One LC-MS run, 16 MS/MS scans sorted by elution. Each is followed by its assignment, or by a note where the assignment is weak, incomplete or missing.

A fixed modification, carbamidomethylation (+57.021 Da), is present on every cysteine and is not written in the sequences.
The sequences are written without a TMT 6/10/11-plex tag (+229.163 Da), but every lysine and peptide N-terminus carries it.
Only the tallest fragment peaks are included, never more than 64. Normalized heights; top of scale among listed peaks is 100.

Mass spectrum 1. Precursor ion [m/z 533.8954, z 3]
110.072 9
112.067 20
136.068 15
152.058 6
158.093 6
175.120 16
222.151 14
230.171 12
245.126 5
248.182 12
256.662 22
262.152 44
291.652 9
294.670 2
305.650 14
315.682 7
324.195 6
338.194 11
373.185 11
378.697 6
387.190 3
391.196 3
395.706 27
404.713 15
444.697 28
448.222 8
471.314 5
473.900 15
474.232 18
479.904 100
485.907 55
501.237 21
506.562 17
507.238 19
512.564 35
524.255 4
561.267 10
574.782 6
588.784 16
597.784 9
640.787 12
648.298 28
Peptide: GRS[+79.9663]YDSSM[+15.9949]ESR (98%)
Calculated monoisotopic mass: 1598.6599 Da
Bonds covered: 6 of 10
Organism: Homo sapiens
Order not shown by the fragments: G1-R2, Y4-D5, S6-M8
Peaks accounted for:
110.072 9 unassigned
112.067 20 unassigned
136.068 15 unassigned
152.058 6 unassigned
158.093 6 y1-NH3+
175.120 16 y1+
222.151 14 b2++
230.171 12 whole tag
245.126 5 y2-NH3+
248.182 12 unassigned
256.662 22 b3-H3PO4++
262.152 44 y2+
291.652 9 unassigned
294.670 2 unassigned
305.650 14 b3++
315.682 7 unassigned
324.195 6 unassigned
338.194 11 b4-H3PO4++
373.185 11 y3-H2O+
378.697 6 unassigned
387.190 3 unassigned
391.196 3 y3+
395.706 27 b5-H3PO4++
404.713 15 unassigned
444.697 28 b5++
448.222 8 unassigned
471.314 5 unassigned
473.900 15 unassigned
474.232 18 y4-CH4SO+
479.904 100 unassigned
485.907 55 unassigned
501.237 21 precursor-H3PO4+++
506.562 17 unassigned
507.238 19 unassigned
512.564 35 precursor-CH4SO+++
524.255 4 unassigned
561.267 10 y5-CH4SO+
574.782 6 unassigned
588.784 16 unassigned
597.784 9 unassigned
640.787 12 unassigned
648.298 28 y6-CH4SO+

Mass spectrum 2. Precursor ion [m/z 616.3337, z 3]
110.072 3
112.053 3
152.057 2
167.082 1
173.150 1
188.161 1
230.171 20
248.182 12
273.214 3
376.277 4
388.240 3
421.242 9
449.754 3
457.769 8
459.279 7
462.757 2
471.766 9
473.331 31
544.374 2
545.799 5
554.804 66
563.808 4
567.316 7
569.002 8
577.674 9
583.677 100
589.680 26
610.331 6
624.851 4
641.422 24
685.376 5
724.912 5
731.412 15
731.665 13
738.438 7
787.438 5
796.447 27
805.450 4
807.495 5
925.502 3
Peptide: ASAPERTPS[+79.9663]PAPK (98%)
Calculated monoisotopic mass: 1845.9756 Da
Bonds covered: 9 of 12
Order not shown by the fragments: A1-S2, P4-E5, P8-S9
Peaks accounted for:
110.072 3 unassigned
112.053 3 unassigned
152.057 2 unassigned
167.082 1 unassigned
173.150 1 unassigned
188.161 1 unassigned
230.171 20 whole tag
248.182 12 unassigned
273.214 3 a1+
376.277 4 y1+
388.240 3 b2+
421.242 9 b6++
449.754 3 unassigned
457.769 8 unassigned
459.279 7 b3+
462.757 2 b7-H2O++
471.766 9 b7++
473.331 31 y2+
544.374 2 y3+
545.799 5 unassigned
554.804 66 b9-H3PO4++
563.808 4 unassigned
567.316 7 unassigned
569.002 8 unassigned
577.674 9 unassigned
583.677 100 precursor-H3PO4+++
589.680 26 unassigned
610.331 6 precursor-H2O+++
624.851 4 unassigned
641.422 24 y4+
685.376 5 b5+
724.912 5 y12-H3PO4++
731.412 15 unassigned
731.665 13 unassigned
738.438 7 unassigned
787.438 5 unassigned
796.447 27 unassigned
805.450 4 unassigned
807.495 5 y6-H3PO4+
925.502 3 b7-NH3+

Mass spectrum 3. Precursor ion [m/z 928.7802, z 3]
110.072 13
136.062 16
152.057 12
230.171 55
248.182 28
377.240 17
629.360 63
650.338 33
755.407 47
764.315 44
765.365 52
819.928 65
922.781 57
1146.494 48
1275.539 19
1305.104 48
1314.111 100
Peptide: FASDDEHDEHDENGATGPVKR (90%)
Calculated monoisotopic mass: 2783.3153 Da
Bonds covered: 6 of 20
Organism: Homo sapiens
Order not shown by the fragments: A2-D4, E6-D8, H10-D11, E12-R21
Peaks accounted for:
110.072 13 immonium H
136.062 16 unassigned
152.057 12 unassigned
230.171 55 whole tag
248.182 28 unassigned
377.240 17 b1+
629.360 63 y10++
650.338 33 b4+
755.407 47 y12++
764.315 44 b11++
765.365 52 b5+
819.928 65 y13++
922.781 57 precursor-H2O+++
1146.494 48 b8+
1275.539 19 b9+
1305.104 48 unassigned
1314.111 100 unassigned

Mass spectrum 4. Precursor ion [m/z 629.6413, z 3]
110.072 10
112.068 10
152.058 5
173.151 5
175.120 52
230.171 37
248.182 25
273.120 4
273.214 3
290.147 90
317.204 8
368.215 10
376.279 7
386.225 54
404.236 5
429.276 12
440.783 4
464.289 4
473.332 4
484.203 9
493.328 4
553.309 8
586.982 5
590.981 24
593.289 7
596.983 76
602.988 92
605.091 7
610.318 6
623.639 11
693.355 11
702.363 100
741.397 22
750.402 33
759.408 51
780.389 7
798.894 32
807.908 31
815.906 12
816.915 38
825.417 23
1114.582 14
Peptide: SS[+79.9663]PSKCPSLDDR (95%)
Calculated monoisotopic mass: 1885.9011 Da
Bonds covered: 6 of 11
Organism: Homo sapiens
Order not shown by the fragments: P3-S4, K5-C6, P7-D10
Peaks accounted for:
110.072 10 unassigned
112.068 10 unassigned
152.058 5 unassigned
173.151 5 unassigned
175.120 52 y1+
230.171 37 whole tag
248.182 25 unassigned
273.120 4 y2-NH3+
273.214 3 unassigned
290.147 90 y2+
317.204 8 b1+
368.215 10 unassigned
376.279 7 unassigned
386.225 54 b2-H3PO4+
404.236 5 unassigned
429.276 12 unassigned
440.783 4 unassigned
464.289 4 b5-H3PO4++
473.332 4 unassigned
484.203 9 b2+
493.328 4 unassigned
553.309 8 unassigned
586.982 5 unassigned
590.981 24 unassigned
593.289 7 b6++
596.983 76 precursor-H3PO4+++
602.988 92 unassigned
605.091 7 unassigned
610.318 6 y8++
623.639 11 precursor-H2O+++
693.355 11 y10-H2O++
702.363 100 y10++
741.397 22 unassigned
750.402 33 b10-H3PO4++
759.408 51 unassigned
780.389 7 unassigned
798.894 32 unassigned
807.908 31 b11-H3PO4++
815.906 12 unassigned
816.915 38 unassigned
825.417 23 unassigned
1114.582 14 unassigned

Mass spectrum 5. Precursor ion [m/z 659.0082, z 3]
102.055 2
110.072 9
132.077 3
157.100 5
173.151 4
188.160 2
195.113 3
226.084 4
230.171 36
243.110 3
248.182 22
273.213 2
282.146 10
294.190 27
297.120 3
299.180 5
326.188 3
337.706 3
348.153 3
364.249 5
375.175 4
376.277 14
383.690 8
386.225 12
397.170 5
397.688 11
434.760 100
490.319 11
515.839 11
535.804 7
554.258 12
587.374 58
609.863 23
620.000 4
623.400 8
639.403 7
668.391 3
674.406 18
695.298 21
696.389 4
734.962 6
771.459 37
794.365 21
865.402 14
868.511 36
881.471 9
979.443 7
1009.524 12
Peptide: SS[+79.9663]PNVANQPPSPGGK (50%); or S[+79.9663]SPNVANQPPSPGGK (50%)
The peaks do not settle the modification site.
Organism: Homo sapiens
Peaks accounted for for the first candidate:
102.055 2 unassigned
110.072 9 unassigned
132.077 3 unassigned
157.100 5 unassigned
173.151 4 unassigned
188.160 2 unassigned
195.113 3 internal PP
226.084 4 unassigned
230.171 36 whole tag
243.110 3 internal NQ
248.182 22 unassigned
273.213 2 unassigned
282.146 10 internal PPS
294.190 27 y4++
297.120 3 unassigned
299.180 5 unassigned
326.188 3 unassigned
337.706 3 y5++
348.153 3 unassigned
364.249 5 unassigned
375.175 4 unassigned
376.277 14 y1+
383.690 8 unassigned
386.225 12 unassigned
397.170 5 unassigned
397.688 11 unassigned
434.760 100 y7++
490.319 11 y3+
515.839 11 unassigned
535.804 7 unassigned
554.258 12 unassigned
587.374 58 y4+
609.863 23 unassigned
620.000 4 unassigned
623.400 8 unassigned
639.403 7 unassigned
668.391 3 unassigned
674.406 18 y5+
695.298 21 b4+
696.389 4 b5-H3PO4+
734.962 6 unassigned
771.459 37 y6+
794.365 21 b5+
865.402 14 b6+
868.511 36 y7+
881.471 9 b7-H3PO4+
979.443 7 b7+
1009.524 12 b8-H3PO4+

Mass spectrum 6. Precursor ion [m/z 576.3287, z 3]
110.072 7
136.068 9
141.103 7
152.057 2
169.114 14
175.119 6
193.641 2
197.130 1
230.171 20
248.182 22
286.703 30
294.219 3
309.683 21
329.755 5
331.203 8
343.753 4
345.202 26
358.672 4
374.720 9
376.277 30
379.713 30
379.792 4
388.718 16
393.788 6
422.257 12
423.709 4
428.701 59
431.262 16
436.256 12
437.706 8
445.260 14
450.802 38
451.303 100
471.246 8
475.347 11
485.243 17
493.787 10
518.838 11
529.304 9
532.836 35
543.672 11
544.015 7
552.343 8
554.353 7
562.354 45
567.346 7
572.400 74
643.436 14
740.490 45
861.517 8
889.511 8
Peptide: RYS[+79.9663]ASLPAPVK (99%)
Calculated monoisotopic mass: 1725.9585 Da
Bonds covered: 8 of 10
Organism: Homo sapiens
Order not shown by the fragments: Y2-S3, A4-S5
Peaks accounted for:
110.072 7 unassigned
136.068 9 unassigned
141.103 7 unassigned
152.057 2 unassigned
169.114 14 unassigned
175.119 6 unassigned
193.641 2 b1++
197.130 1 internal PV
230.171 20 whole tag
248.182 22 unassigned
286.703 30 y3++
294.219 3 unassigned
309.683 21 b3-H3PO4++
329.755 5 unassigned
331.203 8 unassigned
343.753 4 unassigned
345.202 26 b4-H3PO4++
358.672 4 b3++
374.720 9 unassigned
376.277 30 y1+
379.713 30 unassigned
379.792 4 unassigned
388.718 16 b5-H3PO4++
393.788 6 unassigned
422.257 12 unassigned
423.709 4 unassigned
428.701 59 b5-H2O++
431.262 16 unassigned
436.256 12 unassigned
437.706 8 b5++
445.260 14 b6-H3PO4++
450.802 38 unassigned
451.303 100 unassigned
471.246 8 unassigned
475.347 11 y2+
485.243 17 b6-H2O++
493.787 10 b7-H3PO4++
518.838 11 unassigned
529.304 9 b8-H3PO4++
532.836 35 unassigned
543.672 11 precursor-H3PO4+++
544.015 7 unassigned
552.343 8 unassigned
554.353 7 unassigned
562.354 45 unassigned
567.346 7 unassigned
572.400 74 y3+
643.436 14 y4+
740.490 45 y5+
861.517 8 unassigned
889.511 8 b6-H3PO4+

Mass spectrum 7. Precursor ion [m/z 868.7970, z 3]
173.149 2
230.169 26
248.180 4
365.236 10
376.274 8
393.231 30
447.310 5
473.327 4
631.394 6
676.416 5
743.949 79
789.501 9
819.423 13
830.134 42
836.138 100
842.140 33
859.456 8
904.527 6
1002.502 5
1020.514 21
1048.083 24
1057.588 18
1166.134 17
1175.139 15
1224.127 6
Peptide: YPSSISSS[+79.9663]PQKDLTQAK (45%); or YPS[+79.9663]SISSSPQKDLTQAK (20%); or YPSS[+79.9663]ISSSPQKDLTQAK (15%); or YPSSIS[+79.9663]SSPQKDLTQAK (10%)
The peaks do not settle the modification site.
Organism: Homo sapiens
Peaks accounted for for the first candidate:
173.149 2 unassigned
230.169 26 whole tag
248.180 4 unassigned
365.236 10 a1+
376.274 8 y1+
393.231 30 b1+
447.310 5 y2+
473.327 4 unassigned
631.394 6 y7++
676.416 5 y4+
743.949 79 y9++
789.501 9 y5+
819.423 13 unassigned
830.134 42 unassigned
836.138 100 precursor-H3PO4+++
842.140 33 unassigned
859.456 8 b12-H3PO4++
904.527 6 y6+
1002.502 5 unassigned
1020.514 21 b8-H3PO4+
1048.083 24 unassigned
1057.588 18 y16-H3PO4++
1166.134 17 unassigned
1175.139 15 unassigned
1224.127 6 unassigned

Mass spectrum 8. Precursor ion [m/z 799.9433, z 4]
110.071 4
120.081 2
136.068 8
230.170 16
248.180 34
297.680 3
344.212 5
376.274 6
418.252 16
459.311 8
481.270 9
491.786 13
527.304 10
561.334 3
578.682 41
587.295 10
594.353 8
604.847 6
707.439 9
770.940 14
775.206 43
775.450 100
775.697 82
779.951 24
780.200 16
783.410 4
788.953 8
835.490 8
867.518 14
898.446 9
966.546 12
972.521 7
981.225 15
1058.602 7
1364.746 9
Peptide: NHILFY[+79.9663]FDIVFTTIFTIEIALK (30%); or NHILFYFDIVFTTIFT[+79.9663]IEIALK (10%); or NHILFYFDIVFTT[+79.9663]IFTIEIALK (10%); or NHILFYFDIVFT[+79.9663]TIFTIEIALK (10%)
The peaks do not settle the modification site.
Peaks accounted for for the first candidate:
110.071 4 immonium H
120.081 2 immonium F
136.068 8 unassigned
230.170 16 whole tag
248.180 34 unassigned
297.680 3 b3++
344.212 5 b1+
376.274 6 y1+
418.252 16 unassigned
459.311 8 unassigned
481.270 9 b2+
491.786 13 unassigned
527.304 10 unassigned
561.334 3 unassigned
578.682 41 unassigned
587.295 10 unassigned
594.353 8 b3+
604.847 6 unassigned
707.439 9 b4+
770.940 14 unassigned
775.206 43 unassigned
775.450 100 precursor-H3PO4++++
775.697 82 precursor-H3PO4++++ iso1
779.951 24 unassigned
780.200 16 unassigned
783.410 4 unassigned
788.953 8 unassigned
835.490 8 unassigned
867.518 14 unassigned
898.446 9 unassigned
966.546 12 unassigned
972.521 7 unassigned
981.225 15 unassigned
1058.602 7 unassigned
1364.746 9 unassigned

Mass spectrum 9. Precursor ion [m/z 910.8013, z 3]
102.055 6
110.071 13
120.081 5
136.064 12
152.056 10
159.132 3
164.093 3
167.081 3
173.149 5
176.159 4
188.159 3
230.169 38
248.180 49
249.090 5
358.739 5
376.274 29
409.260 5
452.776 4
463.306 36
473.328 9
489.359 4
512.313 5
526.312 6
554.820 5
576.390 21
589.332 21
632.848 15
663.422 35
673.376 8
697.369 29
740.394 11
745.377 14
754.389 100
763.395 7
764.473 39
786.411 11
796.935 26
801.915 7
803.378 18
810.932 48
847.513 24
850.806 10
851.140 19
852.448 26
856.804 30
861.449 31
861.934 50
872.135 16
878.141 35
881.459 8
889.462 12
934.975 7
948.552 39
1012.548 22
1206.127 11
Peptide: KETSFGS[+79.9663]SENITM[+15.9949]TSLSK (90%); or KETSFGSS[+79.9663]ENITM[+15.9949]TSLSK (10%)
The peaks do not settle the modification site.
Calculated monoisotopic mass: 2729.3803 Da
Bonds covered: 12 of 17
Organism: Homo sapiens
Order not shown by the fragments: K1-E2, S7-N10, T12-M13
Peaks accounted for for the first candidate:
102.055 6 immonium E
110.071 13 unassigned
120.081 5 immonium F
136.064 12 unassigned
152.056 10 unassigned
159.132 3 unassigned
164.093 3 unassigned
167.081 3 unassigned
173.149 5 unassigned
176.159 4 unassigned
188.159 3 unassigned
230.169 38 whole tag
248.180 49 unassigned
249.090 5 internal TM[+15.9949]
358.739 5 b2++
376.274 29 y1+
409.260 5 b3++
452.776 4 b4++
463.306 36 y2+
473.328 9 unassigned
489.359 4 unassigned
512.313 5 unassigned
526.312 6 b5++
554.820 5 b6++
576.390 21 y3+
589.332 21 b7-H3PO4++
632.848 15 b8-H3PO4++
663.422 35 y4+
673.376 8 unassigned
697.369 29 b9-H3PO4++
740.394 11 unassigned
745.377 14 unassigned
754.389 100 b10-H3PO4++
763.395 7 unassigned
764.473 39 y5+
786.411 11 unassigned
796.935 26 unassigned
801.915 7 unassigned
803.378 18 b10++
810.932 48 b11-H3PO4++
847.513 24 unassigned
850.806 10 unassigned
851.140 19 unassigned
852.448 26 unassigned
856.804 30 unassigned
861.449 31 b12-H3PO4++
861.934 50 unassigned
872.135 16 unassigned
878.141 35 precursor-H3PO4+++
881.459 8 unassigned
889.462 12 precursor-CH4SO+++
934.975 7 b13-H3PO4++
948.552 39 y7-CH4SO+
1012.548 22 y7+
1206.127 11 unassigned

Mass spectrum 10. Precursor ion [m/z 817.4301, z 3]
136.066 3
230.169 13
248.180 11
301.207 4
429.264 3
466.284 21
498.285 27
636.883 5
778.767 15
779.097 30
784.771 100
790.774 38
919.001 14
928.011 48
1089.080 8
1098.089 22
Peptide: AQS[+79.9663]PGAVEEILDRENKR (90%)
Calculated monoisotopic mass: 2449.2732 Da
Bonds covered: 5 of 16
Organism: Homo sapiens
Order not shown by the fragments: P4-E9, I10-D12, R13-R17
Peaks accounted for:
136.066 3 unassigned
230.169 13 whole tag
248.180 11 unassigned
301.207 4 b1+
429.264 3 b2+
466.284 21 y5++
498.285 27 b3-H3PO4+
636.883 5 y8++
778.767 15 unassigned
779.097 30 unassigned
784.771 100 precursor-H3PO4+++
790.774 38 unassigned
919.001 14 y14-H2O++
928.011 48 y14++
1089.080 8 unassigned
1098.089 22 unassigned

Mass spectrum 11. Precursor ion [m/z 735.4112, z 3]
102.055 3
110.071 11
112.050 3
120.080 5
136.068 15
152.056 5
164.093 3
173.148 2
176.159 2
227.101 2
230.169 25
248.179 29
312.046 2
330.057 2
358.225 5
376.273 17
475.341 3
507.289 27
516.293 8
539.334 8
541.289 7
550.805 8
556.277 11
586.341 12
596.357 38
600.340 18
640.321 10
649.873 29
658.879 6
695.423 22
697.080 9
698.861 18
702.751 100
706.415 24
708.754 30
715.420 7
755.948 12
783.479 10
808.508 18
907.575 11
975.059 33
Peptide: QNS[+79.9663]KDSVVLVGYK (98%)
Calculated monoisotopic mass: 2203.2222 Da
Bonds covered: 9 of 12
Organism: Homo sapiens
Order not shown by the fragments: N2-S3, K4-D5, S6-V7
Peaks accounted for:
102.055 3 unassigned
110.071 11 unassigned
112.050 3 unassigned
120.080 5 unassigned
136.068 15 unassigned
152.056 5 unassigned
164.093 3 unassigned
173.148 2 unassigned
176.159 2 unassigned
227.101 2 unassigned
230.169 25 whole tag
248.179 29 unassigned
312.046 2 unassigned
330.057 2 unassigned
358.225 5 b1+
376.273 17 y1+
475.341 3 unassigned
507.289 27 b5-H3PO4++
516.293 8 unassigned
539.334 8 y2+
541.289 7 b3-H3PO4+
550.805 8 b6-H3PO4++
556.277 11 b5++
586.341 12 unassigned
596.357 38 y3+
600.340 18 b7-H3PO4++
640.321 10 b7-H2O++
649.873 29 b8-H3PO4++
658.879 6 unassigned
695.423 22 y4+
697.080 9 unassigned
698.861 18 b8++
702.751 100 precursor-H3PO4+++
706.415 24 b9-H3PO4++
708.754 30 unassigned
715.420 7 unassigned
755.948 12 b10-H3PO4++
783.479 10 y10++
808.508 18 y5+
907.575 11 y6+
975.059 33 unassigned

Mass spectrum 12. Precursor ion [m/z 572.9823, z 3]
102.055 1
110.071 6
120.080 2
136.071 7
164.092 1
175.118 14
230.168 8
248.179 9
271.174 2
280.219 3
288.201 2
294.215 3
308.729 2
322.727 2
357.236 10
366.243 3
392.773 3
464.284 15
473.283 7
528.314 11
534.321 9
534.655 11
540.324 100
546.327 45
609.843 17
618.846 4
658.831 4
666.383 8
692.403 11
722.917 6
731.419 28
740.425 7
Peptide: KGS[+79.9663]VDQYLLR (99%)
Calculated monoisotopic mass: 1715.9377 Da
Bonds covered: 6 of 9
Organism: Homo sapiens
Order not shown by the fragments: S3-D5, Q6-Y7
Peaks accounted for:
102.055 1 unassigned
110.071 6 unassigned
120.080 2 unassigned
136.071 7 unassigned
164.092 1 unassigned
175.118 14 y1+
230.168 8 whole tag
248.179 9 unassigned
271.174 2 y2-NH3+
280.219 3 unassigned
288.201 2 y2+
294.215 3 b1++
308.729 2 unassigned
322.727 2 b2++
357.236 10 b3-H3PO4++
366.243 3 unassigned
392.773 3 unassigned
464.284 15 b5-H3PO4++
473.283 7 unassigned
528.314 11 b6-H3PO4++
534.321 9 unassigned
534.655 11 unassigned
540.324 100 precursor-H3PO4+++
546.327 45 unassigned
609.843 17 b7-H3PO4++
618.846 4 unassigned
658.831 4 b7++
666.383 8 b8-H3PO4++
692.403 11 y5+
722.917 6 unassigned
731.419 28 unassigned
740.425 7 unassigned

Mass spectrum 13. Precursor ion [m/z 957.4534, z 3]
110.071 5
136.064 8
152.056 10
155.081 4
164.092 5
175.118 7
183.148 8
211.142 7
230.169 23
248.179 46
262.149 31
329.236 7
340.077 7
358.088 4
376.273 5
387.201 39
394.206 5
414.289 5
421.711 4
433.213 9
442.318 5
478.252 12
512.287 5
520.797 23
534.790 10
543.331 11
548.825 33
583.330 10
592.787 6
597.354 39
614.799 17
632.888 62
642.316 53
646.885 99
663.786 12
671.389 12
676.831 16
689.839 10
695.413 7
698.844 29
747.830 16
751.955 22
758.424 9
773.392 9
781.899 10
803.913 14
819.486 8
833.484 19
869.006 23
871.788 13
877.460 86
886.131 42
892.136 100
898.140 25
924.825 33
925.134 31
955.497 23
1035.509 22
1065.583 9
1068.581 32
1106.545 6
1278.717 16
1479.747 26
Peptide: ALEQSQS[+79.9663]LPLPAPTSTS[+79.9663]PSRGNSR (70%); or ALEQS[+79.9663]QSLPLPAPTSTS[+79.9663]PSRGNSR (15%); or ALEQSQS[+79.9663]LPLPAPTS[+79.9663]TSPSRGNSR (5%)
The peaks do not settle the modification site.
Organism: Homo sapiens
Peaks accounted for for the first candidate:
110.071 5 unassigned
136.064 8 unassigned
152.056 10 unassigned
155.081 4 unassigned
164.092 5 unassigned
175.118 7 y1+
183.148 8 unassigned
211.142 7 unassigned
230.169 23 whole tag
248.179 46 unassigned
262.149 31 y2+
329.236 7 unassigned
340.077 7 unassigned
358.088 4 unassigned
376.273 5 unassigned
387.201 39 y7++
394.206 5 unassigned
414.289 5 b2+
421.711 4 y8-H3PO4++
433.213 9 y4+
442.318 5 unassigned
478.252 12 unassigned
512.287 5 unassigned
520.797 23 unassigned
534.790 10 unassigned
543.331 11 b3+
548.825 33 unassigned
583.330 10 unassigned
592.787 6 unassigned
597.354 39 unassigned
614.799 17 y12-H3PO4++
632.888 62 unassigned
642.316 53 unassigned
646.885 99 unassigned
663.786 12 y12++
671.389 12 b4+
676.831 16 unassigned
689.839 10 unassigned
695.413 7 unassigned
698.844 29 y14-H3PO4++
747.830 16 y14++
751.955 22 unassigned
758.424 9 b5+
773.392 9 y7+
781.899 10 unassigned
803.913 14 y16-H3PO4++
819.486 8 unassigned
833.484 19 unassigned
869.006 23 unassigned
871.788 13 unassigned
877.460 86 unassigned
886.131 42 unassigned
892.136 100 unassigned
898.140 25 unassigned
924.825 33 unassigned
925.134 31 unassigned
955.497 23 b7-H3PO4+
1035.509 22 unassigned
1065.583 9 unassigned
1068.581 32 b8-H3PO4+
1106.545 6 unassigned
1278.717 16 b10-H3PO4+
1479.747 26 unassigned

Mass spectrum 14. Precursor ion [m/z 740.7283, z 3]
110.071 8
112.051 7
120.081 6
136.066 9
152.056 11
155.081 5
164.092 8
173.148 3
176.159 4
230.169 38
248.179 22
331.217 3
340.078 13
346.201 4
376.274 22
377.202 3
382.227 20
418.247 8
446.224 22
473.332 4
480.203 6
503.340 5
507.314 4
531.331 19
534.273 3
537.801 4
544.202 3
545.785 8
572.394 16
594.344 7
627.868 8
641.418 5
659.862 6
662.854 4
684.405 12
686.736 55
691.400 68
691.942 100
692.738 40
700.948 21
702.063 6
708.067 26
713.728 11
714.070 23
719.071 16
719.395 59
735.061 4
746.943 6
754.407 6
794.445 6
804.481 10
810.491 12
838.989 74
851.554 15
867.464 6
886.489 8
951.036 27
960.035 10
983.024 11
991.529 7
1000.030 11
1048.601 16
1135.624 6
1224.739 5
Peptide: M[+15.9949]S[+79.9663]PSKSPFLPSMK (99%)
Calculated monoisotopic mass: 2219.1704 Da
Bonds covered: 10 of 12
Organism: Homo sapiens
Order not shown by the fragments: P3-S4, P7-F8
Peaks accounted for:
110.071 8 unassigned
112.051 7 unassigned
120.081 6 immonium F
136.066 9 unassigned
152.056 11 unassigned
155.081 5 unassigned
164.092 8 unassigned
173.148 3 unassigned
176.159 4 unassigned
230.169 38 whole tag
248.179 22 unassigned
331.217 3 unassigned
340.078 13 unassigned
346.201 4 y4++
376.274 22 y1+
377.202 3 b1+
382.227 20 unassigned
418.247 8 unassigned
446.224 22 b2-H3PO4+
473.332 4 unassigned
480.203 6 b2-CH4SO+
503.340 5 unassigned
507.314 4 y2+
531.331 19 unassigned
534.273 3 b5-H2O++
537.801 4 b6-H3PO4++
544.202 3 b2+
545.785 8 unassigned
572.394 16 unassigned
594.344 7 y3+
627.868 8 unassigned
641.418 5 unassigned
659.862 6 b8-H3PO4++
662.854 4 unassigned
684.405 12 unassigned
686.736 55 unassigned
691.400 68 y4+
691.942 100 unassigned
692.738 40 unassigned
700.948 21 unassigned
702.063 6 unassigned
708.067 26 precursor-H3PO4+++
713.728 11 unassigned
714.070 23 unassigned
719.071 16 unassigned
719.395 59 precursor-CH4SO+++
735.061 4 precursor-NH3+++
746.943 6 y9++
754.407 6 unassigned
794.445 6 unassigned
804.481 10 y5+
810.491 12 unassigned
838.989 74 y11++
851.554 15 unassigned
867.464 6 unassigned
886.489 8 unassigned
951.036 27 unassigned
960.035 10 unassigned
983.024 11 unassigned
991.529 7 unassigned
1000.030 11 unassigned
1048.601 16 y7+
1135.624 6 y8+
1224.739 5 unassigned

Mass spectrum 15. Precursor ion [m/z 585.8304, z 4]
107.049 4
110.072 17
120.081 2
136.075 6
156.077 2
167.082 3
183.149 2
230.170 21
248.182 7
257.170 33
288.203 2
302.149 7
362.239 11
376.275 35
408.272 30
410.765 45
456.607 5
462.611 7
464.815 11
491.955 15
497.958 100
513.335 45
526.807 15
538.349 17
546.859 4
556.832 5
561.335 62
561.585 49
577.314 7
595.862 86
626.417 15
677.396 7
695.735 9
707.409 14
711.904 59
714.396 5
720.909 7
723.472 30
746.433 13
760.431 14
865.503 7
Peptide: LKDLFDYS[+79.9663]PPLHK (99%)
Calculated monoisotopic mass: 2339.2899 Da
Bonds covered: 10 of 12
Organism: Homo sapiens
Order not shown by the fragments: L1-D3
Peaks accounted for:
107.049 4 unassigned
110.072 17 immonium H
120.081 2 immonium F
136.075 6 immonium Y
156.077 2 unassigned
167.082 3 unassigned
183.149 2 unassigned
230.170 21 whole tag
248.182 7 unassigned
257.170 33 y2++
288.203 2 unassigned
302.149 7 unassigned
362.239 11 y4++
376.275 35 y1+
408.272 30 b3++
410.765 45 y5++
456.607 5 unassigned
462.611 7 unassigned
464.815 11 b4++
491.955 15 unassigned
497.958 100 unassigned
513.335 45 y2+
526.807 15 y7-H3PO4++
538.349 17 b5++
546.859 4 unassigned
556.832 5 unassigned
561.335 62 precursor-H3PO4++++
561.585 49 precursor-H3PO4++++ iso1
577.314 7 unassigned
595.862 86 b6++
626.417 15 y3+
677.396 7 b7++
695.735 9 unassigned
707.409 14 unassigned
711.904 59 b8-H3PO4++
714.396 5 y10-H3PO4++
720.909 7 unassigned
723.472 30 y4+
746.433 13 unassigned
760.431 14 b9-H3PO4++
865.503 7 b11-H3PO4++

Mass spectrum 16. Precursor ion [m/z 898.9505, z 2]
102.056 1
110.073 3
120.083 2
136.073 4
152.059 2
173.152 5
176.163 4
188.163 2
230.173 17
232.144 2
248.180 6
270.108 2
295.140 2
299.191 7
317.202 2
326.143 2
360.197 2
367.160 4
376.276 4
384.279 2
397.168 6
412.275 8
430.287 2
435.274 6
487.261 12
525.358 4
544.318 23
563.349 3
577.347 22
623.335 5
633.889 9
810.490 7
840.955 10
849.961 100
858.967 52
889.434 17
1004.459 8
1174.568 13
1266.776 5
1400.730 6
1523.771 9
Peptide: S[+79.9663]LLGIDTEDAIQGR (99%)
Calculated monoisotopic mass: 1795.8920 Da
Bonds covered: 6 of 13
Organism: Homo sapiens
Order not shown by the fragments: G4-I5, T7-D9, A10-I11, Q12-R14
Peaks accounted for:
102.056 1 immonium E
110.073 3 unassigned
120.083 2 unassigned
136.073 4 unassigned
152.059 2 unassigned
173.152 5 unassigned
176.163 4 unassigned
188.163 2 unassigned
230.173 17 unassigned
232.144 2 unassigned
248.180 6 unassigned
270.108 2 unassigned
295.140 2 unassigned
299.191 7 unassigned
317.202 2 unassigned
326.143 2 unassigned
360.197 2 y3+
367.160 4 unassigned
376.276 4 unassigned
384.279 2 unassigned
397.168 6 b1+
412.275 8 b2-H3PO4+
430.287 2 unassigned
435.274 6 unassigned
487.261 12 unassigned
525.358 4 b3-H3PO4+
544.318 23 y5+
563.349 3 unassigned
577.347 22 unassigned
623.335 5 b3+
633.889 9 unassigned
810.490 7 b6-H3PO4+
840.955 10 unassigned
849.961 100 precursor-H3PO4++
858.967 52 unassigned
889.434 17 y8+
1004.459 8 y9+
1174.568 13 y11+
1266.776 5 unassigned
1400.730 6 y13+
1523.771 9 unassigned

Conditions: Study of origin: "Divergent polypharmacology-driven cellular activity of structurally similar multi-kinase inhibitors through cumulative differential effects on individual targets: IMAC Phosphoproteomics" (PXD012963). The biological source of the sample is Homo sapiens. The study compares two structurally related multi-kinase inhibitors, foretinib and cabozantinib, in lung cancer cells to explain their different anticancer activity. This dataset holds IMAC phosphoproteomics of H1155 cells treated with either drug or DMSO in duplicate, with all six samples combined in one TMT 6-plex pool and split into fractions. The sample: strain: NCI-H1155; material: cells; health: lung cancer cell line; dose: 1 µM; time: 3 h; extract: IMAC phosphopeptide enrichment; tmt channels: DMSO vehicle, foretinib, cabozantinib (duplicates each). Cleaved with trypsin. MS/MS acquired on Q Exactive.